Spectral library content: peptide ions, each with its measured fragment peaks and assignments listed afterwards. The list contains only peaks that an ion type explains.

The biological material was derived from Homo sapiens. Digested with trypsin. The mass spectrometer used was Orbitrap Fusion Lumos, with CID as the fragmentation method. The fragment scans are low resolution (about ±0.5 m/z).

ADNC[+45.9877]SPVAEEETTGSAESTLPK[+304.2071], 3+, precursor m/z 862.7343
451.27	3	y1
548.38	92	y2
549.43	20	y2 isotope
661.44	3	y3
804.34	2	b8
805.23	1	b8 isotope
869.60	4	b17++
933.22	2	b9
954.65	13	b19-H2O++
1011.17	100	b20-H2O++
1020.17	41	b20++
Assignment confidence: 0.99

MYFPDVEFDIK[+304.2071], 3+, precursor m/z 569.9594
282.82	9	y2++
295.18	2	b2
340.43	2	y3++
413.79	9	y4++
442.20	8	b3
443.27	1	b3 isotope
451.36	100	y1
452.28	9	y1 isotope
469.28	4	y5-H2O++
478.30	9	y5++
515.31	4	b8++
564.39	7	y2
565.32	2	y2 isotope
624.90	2	y8-H2O++
629.39	56	b10++
633.97	8	y8++
679.40	6	y3
680.39	2	y3 isotope
753.38	9	b6
754.35	5	b6 isotope
882.33	12	b7
883.40	2	b7 isotope
1029.50	3	b8
1144.46	30	b9
1145.44	12	b9 isotope
Assignment confidence: 0.99